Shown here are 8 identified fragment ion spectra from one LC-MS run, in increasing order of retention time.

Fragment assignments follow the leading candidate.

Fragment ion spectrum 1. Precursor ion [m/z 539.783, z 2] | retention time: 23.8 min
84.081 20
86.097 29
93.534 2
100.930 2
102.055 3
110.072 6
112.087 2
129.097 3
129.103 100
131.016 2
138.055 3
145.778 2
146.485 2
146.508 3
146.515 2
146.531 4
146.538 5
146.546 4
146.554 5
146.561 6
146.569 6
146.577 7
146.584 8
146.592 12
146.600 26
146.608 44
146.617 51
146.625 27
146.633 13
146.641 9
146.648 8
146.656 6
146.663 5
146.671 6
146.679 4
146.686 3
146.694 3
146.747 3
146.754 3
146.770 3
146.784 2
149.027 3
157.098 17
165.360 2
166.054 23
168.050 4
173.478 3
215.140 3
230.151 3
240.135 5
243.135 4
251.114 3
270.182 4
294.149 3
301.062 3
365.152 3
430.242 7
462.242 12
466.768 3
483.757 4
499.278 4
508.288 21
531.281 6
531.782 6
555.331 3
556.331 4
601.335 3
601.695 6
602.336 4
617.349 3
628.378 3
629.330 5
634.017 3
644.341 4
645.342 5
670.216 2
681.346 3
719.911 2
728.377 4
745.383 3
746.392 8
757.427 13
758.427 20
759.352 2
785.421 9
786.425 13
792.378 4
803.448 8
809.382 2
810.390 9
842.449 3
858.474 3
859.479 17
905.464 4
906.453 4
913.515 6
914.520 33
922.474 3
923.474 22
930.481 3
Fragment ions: 166.054 = y1 +M[Oxidation], 294.149 = y2 +K, 809.382 = y6, 922.474 = y7 +L, 157.098 = b2 +GV, 270.182 = b3 +L, 555.331 = b5 +ER, 785.421 = b7 +TE, 913.515 = b8 +K, 230.151 = y2-CH4SO, 745.383 = y6-CH4SO, 858.474 = y7-CH4SO, 129.103 = a2, 757.427 = a7, 84.081 = imm. K-NH3, 86.097 = imm. L/I, 102.055 = imm. E, 112.087 = imm. R-NH3
Candidate: GVLERTEKM[Oxidation]
Reliability: fairly confident
Alternative assignments: n/a
Modifications: oxidation on M9 | Bonds covered: 5 of 8 | Source protein: Synaptosomal-associated protein 29 (SNAP29, O95721) | Order not fixed by the main ion series: G1-V2, E4-R5, T6-E7

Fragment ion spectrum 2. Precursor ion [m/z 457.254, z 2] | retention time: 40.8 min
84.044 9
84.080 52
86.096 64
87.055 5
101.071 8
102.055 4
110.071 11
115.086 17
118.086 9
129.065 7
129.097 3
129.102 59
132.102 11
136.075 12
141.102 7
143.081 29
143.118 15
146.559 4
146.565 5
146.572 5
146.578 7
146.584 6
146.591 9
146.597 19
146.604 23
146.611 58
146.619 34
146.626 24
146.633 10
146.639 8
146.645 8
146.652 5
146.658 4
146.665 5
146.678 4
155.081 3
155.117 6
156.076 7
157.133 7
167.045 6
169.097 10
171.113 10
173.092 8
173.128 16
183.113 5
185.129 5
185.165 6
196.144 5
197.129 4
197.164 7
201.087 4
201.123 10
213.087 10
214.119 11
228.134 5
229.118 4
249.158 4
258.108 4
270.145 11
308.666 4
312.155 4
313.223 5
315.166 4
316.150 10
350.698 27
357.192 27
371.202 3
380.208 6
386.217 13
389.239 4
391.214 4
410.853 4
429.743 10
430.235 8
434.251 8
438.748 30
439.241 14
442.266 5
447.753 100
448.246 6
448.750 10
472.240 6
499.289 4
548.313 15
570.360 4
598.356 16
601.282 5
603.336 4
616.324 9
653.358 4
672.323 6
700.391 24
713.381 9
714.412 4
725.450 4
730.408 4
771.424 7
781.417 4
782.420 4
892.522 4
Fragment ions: 132.102 = y1 +L, 389.239 = y3 +KE, 603.336 = y5 +DV, 700.391 = y6 +P, 350.698 = y6++, 771.424 = y7 +A, 386.217 = y7++, 143.081 = b2 +AA, 214.119 = b3 +A, 653.358 = b7, 115.086 = a2, 448.246 = precursor-H2O++, 84.044 = imm. E-H2O, 84.080 = imm. K-NH3, 86.096 = imm. L/I, 102.055 = imm. E
Candidate: AAAPDVKEL
Reliability: confident
Alternative assignments: n/a
Modifications: none | Bonds covered: 6 of 8 | Source protein: Tenascin (TNC, P24821) | Order not fixed by the main ion series: D5-V6

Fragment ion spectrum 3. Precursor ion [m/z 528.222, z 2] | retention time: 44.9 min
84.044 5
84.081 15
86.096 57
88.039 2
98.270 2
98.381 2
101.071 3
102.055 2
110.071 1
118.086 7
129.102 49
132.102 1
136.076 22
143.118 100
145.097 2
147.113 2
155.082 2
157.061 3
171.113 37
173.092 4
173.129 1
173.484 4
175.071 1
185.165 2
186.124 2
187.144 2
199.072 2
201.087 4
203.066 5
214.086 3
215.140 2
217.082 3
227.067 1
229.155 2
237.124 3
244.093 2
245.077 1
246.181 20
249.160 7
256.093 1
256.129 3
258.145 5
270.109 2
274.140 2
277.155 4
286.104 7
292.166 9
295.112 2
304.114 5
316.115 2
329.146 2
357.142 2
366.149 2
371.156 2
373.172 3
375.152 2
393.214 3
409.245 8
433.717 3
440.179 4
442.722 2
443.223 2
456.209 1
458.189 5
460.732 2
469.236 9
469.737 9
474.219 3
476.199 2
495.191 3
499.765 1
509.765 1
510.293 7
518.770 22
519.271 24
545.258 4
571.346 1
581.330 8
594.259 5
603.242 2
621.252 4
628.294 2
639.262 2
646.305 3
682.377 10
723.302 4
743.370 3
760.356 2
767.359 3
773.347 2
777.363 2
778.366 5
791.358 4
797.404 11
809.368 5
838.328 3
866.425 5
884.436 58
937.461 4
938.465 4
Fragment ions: 295.112 = b2 +FM[Oxidation], 366.149 = b3 +A, 495.191 = b4 +E, 594.259 = b5 +V, 723.302 = b6 +E, 838.328 = b7 +D, 201.087 = y2-NH3, 316.115 = y3-NH3, 84.044 = imm. E-H2O, 88.039 = imm. D, 101.071 = imm. Q, 102.055 = imm. E
Candidate: FM[Oxidation]AEVEDQA
Reliability: fairly confident
Alternative assignments: n/a
Modifications: oxidation on M2 | Bonds covered: 6 of 8 | Source protein: ATP-dependent RNA helicase DDX42 (DDX42, Q86XP3) | Order not fixed by the main ion series: F1-M2, Q8-A9
Another precursor seems to contribute: GLSDTATYKV (2+, m/z 527.78): 118.086 = y1, 171.113 = b2, 246.181 = y2, 258.145 = b3, 373.172 = b4, 409.245 = y3, 474.219 = b5, 510.293 = y4, 545.258 = b6, 581.330 = y5, 646.305 = b7, 682.377 = y6, 797.404 = y7, 809.368 = b8, 884.436 = y8, 937.461 = b9

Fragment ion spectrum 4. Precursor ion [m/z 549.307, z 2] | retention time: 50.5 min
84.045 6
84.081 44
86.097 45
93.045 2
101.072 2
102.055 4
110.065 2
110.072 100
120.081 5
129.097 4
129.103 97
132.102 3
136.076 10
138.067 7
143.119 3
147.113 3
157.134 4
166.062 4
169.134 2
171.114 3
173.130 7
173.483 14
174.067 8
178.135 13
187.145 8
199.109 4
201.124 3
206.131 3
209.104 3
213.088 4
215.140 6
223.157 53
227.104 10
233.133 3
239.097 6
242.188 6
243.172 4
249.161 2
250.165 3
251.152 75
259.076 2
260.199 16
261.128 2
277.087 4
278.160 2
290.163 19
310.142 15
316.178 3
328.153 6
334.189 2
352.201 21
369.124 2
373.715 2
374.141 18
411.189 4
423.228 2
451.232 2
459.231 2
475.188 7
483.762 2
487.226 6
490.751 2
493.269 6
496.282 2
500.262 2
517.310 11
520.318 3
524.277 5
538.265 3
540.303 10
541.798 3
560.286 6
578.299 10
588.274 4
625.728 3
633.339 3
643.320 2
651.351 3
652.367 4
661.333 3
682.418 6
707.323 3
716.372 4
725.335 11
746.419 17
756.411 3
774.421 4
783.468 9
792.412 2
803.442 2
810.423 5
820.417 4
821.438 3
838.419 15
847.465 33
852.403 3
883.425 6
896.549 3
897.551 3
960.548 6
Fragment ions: 132.102 = y1 +L, 260.199 = y2 +K, 520.318 = y4 +M[Oxidation]I, 746.419 = y6 +PE, 373.715 = y6++, 847.465 = y7 +T, 960.548 = y8 +L, 251.152 = b2 +HL, 352.201 = b3 +T, 578.299 = b5 +PE, 725.335 = b6 +M[Oxidation], 838.419 = b7 +I, 483.762 = b8++ +K, 242.188 = y2-H2O, 243.172 = y2-NH3, 316.178 = y5-H2O++, 682.418 = y6-CH4SO, 783.468 = y7-CH4SO, 896.549 = y8-CH4SO, 334.189 = b3-H2O, 560.286 = b5-H2O, 661.333 = b6-CH4SO, 707.323 = b6-H2O, 774.421 = b7-CH4SO, 820.417 = b7-H2O, 223.157 = a2, 810.423 = a7, 517.310 = precursor-CH4SO++, 540.303 = precursor-H2O++, 171.114 = internal TP-CO, 187.145 = internal LT-CO, 199.109 = internal TP, 215.140 = internal LT, 227.104 = internal PE, 233.133 = internal M[Oxidation]I-CO, 259.076 = internal EM[Oxidation]-H2O, 261.128 = internal M[Oxidation]I, 277.087 = internal EM[Oxidation], 310.142 = internal TPE-H2O, 328.153 = internal TPE, 374.141 = internal PEM[Oxidation], 475.188 = internal TPEM[Oxidation], 487.226 = internal PEM[Oxidation]I, 84.045 = imm. E-H2O, 84.081 = imm. K-NH3, 86.097 = imm. L/I, 102.055 = imm. E, 110.072 = imm. H, 897.551 = y8-CH4SO 13C
Candidate: HLTPEM[Oxidation]IKL
Reliability: confident
Alternative assignments: n/a
Modifications: oxidation on M6 | Bonds covered: 7 of 8 | Source protein: Cullin-4A (CUL4A, Q13619) | Order not fixed by the main ion series: P4-E5

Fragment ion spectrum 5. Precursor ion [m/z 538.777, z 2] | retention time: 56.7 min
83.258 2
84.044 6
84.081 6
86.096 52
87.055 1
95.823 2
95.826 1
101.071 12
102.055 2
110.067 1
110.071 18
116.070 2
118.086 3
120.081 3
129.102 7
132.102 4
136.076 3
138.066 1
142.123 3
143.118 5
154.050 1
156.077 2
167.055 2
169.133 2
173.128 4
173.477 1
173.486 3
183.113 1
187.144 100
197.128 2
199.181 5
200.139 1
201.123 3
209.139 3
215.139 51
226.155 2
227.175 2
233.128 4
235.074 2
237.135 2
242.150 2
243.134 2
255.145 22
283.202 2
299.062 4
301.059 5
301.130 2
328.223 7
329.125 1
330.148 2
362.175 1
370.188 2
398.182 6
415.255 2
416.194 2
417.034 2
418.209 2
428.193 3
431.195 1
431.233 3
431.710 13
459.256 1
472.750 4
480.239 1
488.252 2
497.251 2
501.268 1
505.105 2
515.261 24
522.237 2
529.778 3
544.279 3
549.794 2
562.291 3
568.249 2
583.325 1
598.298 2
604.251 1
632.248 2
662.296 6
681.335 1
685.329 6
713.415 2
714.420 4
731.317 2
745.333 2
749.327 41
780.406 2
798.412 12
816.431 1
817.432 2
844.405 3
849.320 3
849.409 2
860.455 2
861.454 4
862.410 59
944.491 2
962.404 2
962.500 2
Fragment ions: 118.086 = y1 +V, 255.145 = y2 +H, 418.209 = y3 +Y, 515.261 = y4 +P, 662.296 = y5 +M[Oxidation], 749.327 = y6 +S, 862.410 = y7 +I, 431.710 = y7++, 488.252 = y8++ +L, 215.139 = b2 +TL, 328.223 = b3 +I, 415.255 = b4 +S, 562.291 = b5 +M[Oxidation], 480.239 = b8++ +PYH, 237.135 = y2-H2O, 497.251 = y4-H2O, 598.298 = y5-CH4SO, 685.329 = y6-CH4SO, 731.317 = y6-H2O, 798.412 = y7-CH4SO, 844.405 = y7-H2O, 197.128 = b2-H2O, 544.279 = b5-H2O, 187.144 = a2, 173.128 = internal IS-CO, 183.113 = internal IS-H2O, 199.181 = internal LI-CO, 201.123 = internal IS, 227.175 = internal LI, 235.074 = internal SM[Oxidation], 301.130 = internal YH, 398.182 = internal PYH, 86.096 = imm. L/I, 110.071 = imm. H, 136.076 = imm. Y
Candidate: TLISM[Oxidation]PYHV
Reliability: confident
Alternative assignments: n/a
Modifications: oxidation on M5 | Bonds covered: 8 of 8 | Source protein: Translocation protein SEC63 homolog (SEC63, Q9UGP8) | Order not fixed by the main ion series: none

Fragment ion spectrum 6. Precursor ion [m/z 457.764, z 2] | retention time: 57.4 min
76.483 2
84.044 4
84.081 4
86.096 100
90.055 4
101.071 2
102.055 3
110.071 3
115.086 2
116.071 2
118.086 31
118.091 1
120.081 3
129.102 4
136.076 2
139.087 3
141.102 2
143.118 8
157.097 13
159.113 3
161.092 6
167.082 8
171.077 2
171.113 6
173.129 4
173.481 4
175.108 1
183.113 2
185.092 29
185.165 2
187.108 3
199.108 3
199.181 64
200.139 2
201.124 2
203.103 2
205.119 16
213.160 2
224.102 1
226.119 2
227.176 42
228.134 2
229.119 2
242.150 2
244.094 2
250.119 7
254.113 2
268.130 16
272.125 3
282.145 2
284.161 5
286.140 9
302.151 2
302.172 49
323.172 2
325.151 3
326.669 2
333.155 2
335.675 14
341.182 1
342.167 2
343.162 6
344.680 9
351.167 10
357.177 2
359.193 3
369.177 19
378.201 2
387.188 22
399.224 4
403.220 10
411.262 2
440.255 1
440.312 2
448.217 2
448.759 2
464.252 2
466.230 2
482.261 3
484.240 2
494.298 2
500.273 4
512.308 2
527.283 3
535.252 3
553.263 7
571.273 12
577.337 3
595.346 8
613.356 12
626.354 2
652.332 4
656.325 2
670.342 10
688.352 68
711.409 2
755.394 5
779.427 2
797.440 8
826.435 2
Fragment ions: 118.086 = y1 +V, 205.119 = y2 +S, 302.172 = y3 +P, 403.220 = y4 +T, 688.352 = y7 +PST, 227.176 = b2 +II, 411.262 = b4 +PS, 512.308 = b5 +T, 613.356 = b6 +T, 797.440 = b8 +PS, 187.108 = y2-H2O, 284.161 = y3-H2O, 670.342 = y7-H2O, 494.298 = b5-H2O, 595.346 = b6-H2O, 779.427 = b8-H2O, 199.181 = a2, 448.759 = precursor-H2O++, 157.097 = internal PS-CO, 167.082 = internal PS-H2O, 171.113 = internal TP-CO, 175.108 = internal TT-CO, 185.092 = internal PS, 199.108 = internal TP, 203.103 = internal TT, 268.130 = internal PST-H2O, 286.140 = internal PST, 387.188 = internal PSTT, 399.224 = internal IPST, 484.240 = internal PSTTP, 571.273 = internal PSTTPS, 86.096 = imm. L/I
Candidate: IIPSTTPSV
Reliability: confident
Alternative assignments: n/a
Modifications: none | Bonds covered: 6 of 8 | Source protein: Rab11 family-interacting protein 1 (RAB11FIP1, Q6WKZ4) | Order not fixed by the main ion series: P3-S4

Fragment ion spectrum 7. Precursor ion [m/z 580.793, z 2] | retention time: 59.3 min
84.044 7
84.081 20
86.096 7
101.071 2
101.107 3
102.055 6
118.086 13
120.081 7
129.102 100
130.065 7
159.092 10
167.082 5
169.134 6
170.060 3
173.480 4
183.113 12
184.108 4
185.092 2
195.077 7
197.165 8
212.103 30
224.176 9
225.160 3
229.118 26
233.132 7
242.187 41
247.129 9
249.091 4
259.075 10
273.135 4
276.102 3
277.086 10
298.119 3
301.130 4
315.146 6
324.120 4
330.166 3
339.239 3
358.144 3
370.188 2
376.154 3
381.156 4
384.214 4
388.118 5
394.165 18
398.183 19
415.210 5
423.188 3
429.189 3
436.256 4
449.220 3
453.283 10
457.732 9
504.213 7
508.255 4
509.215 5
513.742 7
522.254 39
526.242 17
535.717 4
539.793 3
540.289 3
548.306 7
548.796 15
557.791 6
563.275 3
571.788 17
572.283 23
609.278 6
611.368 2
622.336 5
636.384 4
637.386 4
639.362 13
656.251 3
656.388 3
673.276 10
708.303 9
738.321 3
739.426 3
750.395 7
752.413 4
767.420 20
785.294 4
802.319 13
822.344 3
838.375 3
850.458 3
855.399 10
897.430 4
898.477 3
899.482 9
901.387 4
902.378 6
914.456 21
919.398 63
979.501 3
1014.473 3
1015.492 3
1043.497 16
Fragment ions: 118.086 = y1 +V, 247.129 = y2 +E, 394.165 = y3 +M[Oxidation], 708.303 = y5 +WQ, 822.344 = y6 +N, 919.398 = y7 +P, 242.187 = b2 +KL, 339.239 = b3 +P, 453.283 = b4 +N, 639.362 = b5 +W, 767.420 = b6 +Q, 384.214 = b6++, 914.456 = b7 +M[Oxidation], 457.732 = b7++, 1043.497 = b8 +E, 522.254 = b8++, 229.118 = y2-H2O, 330.166 = y3-CH4SO, 376.154 = y3-H2O, 504.213 = y4-H2O, 855.399 = y7-CH4SO, 901.387 = y7-H2O, 902.378 = y7-NH3, 1014.473 = y8-H2O, 224.176 = b2-H2O, 225.160 = b2-NH3, 436.256 = b4-NH3, 622.336 = b5-NH3, 750.395 = b6-NH3, 850.458 = b7-CH4SO, 897.430 = b7-NH3, 449.220 = b7-NH3++, 979.501 = b8-CH4SO, 513.742 = b8-NH3++, 101.107 = a1, 611.368 = a5, 739.426 = a6, 548.796 = precursor-CH4SO++, 571.788 = precursor-H2O++, 572.283 = precursor-NH3++, 184.108 = internal PN-CO, 212.103 = internal PN, 249.091 = internal M[Oxidation]E-CO, 259.075 = internal M[Oxidation]E-H2O, 273.135 = internal NW-CO, 276.102 = internal QM[Oxidation], 277.086 = internal M[Oxidation]E, 301.130 = internal NW, 315.146 = internal WQ, 398.183 = internal PNW, 429.189 = internal NWQ, 526.242 = internal PNWQ, 673.276 = internal PNWQM[Oxidation], 802.319 = internal PNWQM[Oxidation]E, 84.044 = imm. E-H2O, 84.081 = imm. K-NH3, 86.096 = imm. L/I, 101.071 = imm. Q, 102.055 = imm. E, 159.092 = imm. W
Candidate: KLPNWQM[Oxidation]EV
Reliability: confident
Alternative assignments: n/a
Modifications: oxidation on M7 | Bonds covered: 7 of 8 | Source protein: Krueppel-like factor 10 (KLF10, Q13118) | Order not fixed by the main ion series: K1-L2

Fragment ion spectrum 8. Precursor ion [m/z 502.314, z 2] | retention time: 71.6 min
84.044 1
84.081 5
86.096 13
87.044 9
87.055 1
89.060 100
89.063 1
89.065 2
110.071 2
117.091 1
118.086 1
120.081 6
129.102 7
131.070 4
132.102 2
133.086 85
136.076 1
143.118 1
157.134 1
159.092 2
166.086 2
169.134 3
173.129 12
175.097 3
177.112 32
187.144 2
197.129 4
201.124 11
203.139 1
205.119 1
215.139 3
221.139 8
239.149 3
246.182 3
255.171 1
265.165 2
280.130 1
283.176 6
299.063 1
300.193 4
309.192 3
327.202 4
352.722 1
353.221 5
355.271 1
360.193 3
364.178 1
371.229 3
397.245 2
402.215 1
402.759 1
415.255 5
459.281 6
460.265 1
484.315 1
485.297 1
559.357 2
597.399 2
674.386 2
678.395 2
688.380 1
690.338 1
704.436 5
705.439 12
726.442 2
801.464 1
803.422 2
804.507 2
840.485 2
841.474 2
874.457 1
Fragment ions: 118.086 = y1 +V, 246.182 = y2 +K, 704.436 = y6, 352.722 = y6++, 201.124 = b2 +SL, 300.193 = b3 +V, 397.245 = b4 +P, 173.129 = a2, 84.081 = imm. K-NH3, 86.096 = imm. L/I, 136.076 = imm. Y
Candidate: SLVPVYVKV
Reliability: fairly confident
Alternative assignments: n/a
Modifications: none | Bonds covered: 5 of 8 | Source protein: Activity-dependent neuroprotector homeobox protein 2 (ADNP2, Q6IQ32) | Order not fixed by the main ion series: S1-L2, V5-V7

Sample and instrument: Taxon: Homo sapiens. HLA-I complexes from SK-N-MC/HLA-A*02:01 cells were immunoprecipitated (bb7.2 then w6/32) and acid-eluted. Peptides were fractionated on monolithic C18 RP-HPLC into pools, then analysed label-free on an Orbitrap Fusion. Recorded for this sample: run type: fraction series; strain: SK-N-MC expressing HLA-A*02:01; material: cells; health: Ewing sarcoma; treatment: interferon gamma; dose: 100 IU/mL; time: 24 h; extract: HLA class I peptides (bb7.2 immunoprecipitation); fraction: 4. Enzyme: none (no digestion step). The peptide ions were fragmented by HCD; the mass spectrometer was Orbitrap Fusion.